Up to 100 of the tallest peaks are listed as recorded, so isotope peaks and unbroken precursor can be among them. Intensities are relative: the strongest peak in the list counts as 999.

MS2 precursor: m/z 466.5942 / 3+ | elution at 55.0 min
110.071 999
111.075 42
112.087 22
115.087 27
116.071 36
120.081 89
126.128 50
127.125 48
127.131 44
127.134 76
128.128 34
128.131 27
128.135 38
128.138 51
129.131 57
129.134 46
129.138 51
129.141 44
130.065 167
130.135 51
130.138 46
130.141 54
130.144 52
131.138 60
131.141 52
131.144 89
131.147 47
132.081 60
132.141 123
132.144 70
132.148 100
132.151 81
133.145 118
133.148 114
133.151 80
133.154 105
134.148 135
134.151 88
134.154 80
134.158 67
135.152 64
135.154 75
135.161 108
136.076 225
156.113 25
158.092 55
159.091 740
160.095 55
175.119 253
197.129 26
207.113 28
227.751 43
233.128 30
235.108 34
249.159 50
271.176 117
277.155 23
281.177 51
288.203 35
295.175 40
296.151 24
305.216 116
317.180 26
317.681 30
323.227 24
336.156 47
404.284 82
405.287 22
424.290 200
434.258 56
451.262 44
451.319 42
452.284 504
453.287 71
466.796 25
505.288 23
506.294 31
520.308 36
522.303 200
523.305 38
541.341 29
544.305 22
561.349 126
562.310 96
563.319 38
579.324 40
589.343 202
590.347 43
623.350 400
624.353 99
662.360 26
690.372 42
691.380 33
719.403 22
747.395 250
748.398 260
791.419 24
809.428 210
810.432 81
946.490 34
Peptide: [+304.2071]-FHWTAYLR
ID confidence: 0.99
Lower-ranked matches: -
Elemental formula: C62[13C]7H97N15[15N]2O14; Calculated monoisotopic mass: 1396.7576 Da; Mass error: +2.2 ppm; Intensity explained: 81%; Cleavages seen: 7 of 7; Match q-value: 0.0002; Protein match: Ubiquitin carboxyl-terminal hydrolase 3 (USP3, Q9Y6I4); Taxon: Homo sapiens; Precursor neutral mass: 1396.761 Da; Order taken from the database: none
Labelled peaks:
ion	m/z
immonium H	110.071
immonium H 13C	111.075
immonium R-NH3	112.087
immonium F	120.081
reporter ion	126.128
reporter ion	127.125
reporter ion	127.131
reporter ion	127.134
reporter ion	128.128
reporter ion	128.131
reporter ion	128.135
reporter ion	128.138
reporter ion	129.131
reporter ion	129.134
reporter ion	129.138
reporter ion	129.141
reporter ion	130.135
reporter ion	130.138
reporter ion	130.141
reporter ion	130.144
reporter ion	131.138
reporter ion	131.141
reporter ion	131.144
reporter ion	131.147
reporter ion	132.141
reporter ion	132.144
reporter ion	132.148
reporter ion	132.151
reporter ion	133.145
reporter ion	133.148
reporter ion	133.151
reporter ion	133.154
reporter ion	134.148
reporter ion	134.151
reporter ion	134.154
reporter ion	134.158
reporter ion	135.152
reporter ion	135.154
reporter ion	135.161
immonium Y	136.076
y1-NH3	158.092
immonium W	159.091
immonium W 13C	160.095
y1	175.119
int. AY-CO	207.113
int. AY	235.108
int. YL-CO	249.159
y2-NH3	271.176
int. YL	277.155
y2	288.203
b2++	295.175
whole tag	305.216
int. TAY	336.156
a1	424.290
y3	451.262
b1	452.284
b1 13C	453.287
y4	522.303
y4 13C	523.305
a2	561.349
b2	589.343
b2 13C	590.347
y5	623.350
y5 13C	624.353
y6-H2O	791.419
y6	809.428
y6 13C	810.432
y7	946.490

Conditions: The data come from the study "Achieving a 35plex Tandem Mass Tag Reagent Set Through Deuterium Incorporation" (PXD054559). The sample under study is from Homo sapiens. Sample details: material: cells. Proteins were cut into peptides with trypsin. Fragmentation method: HCD.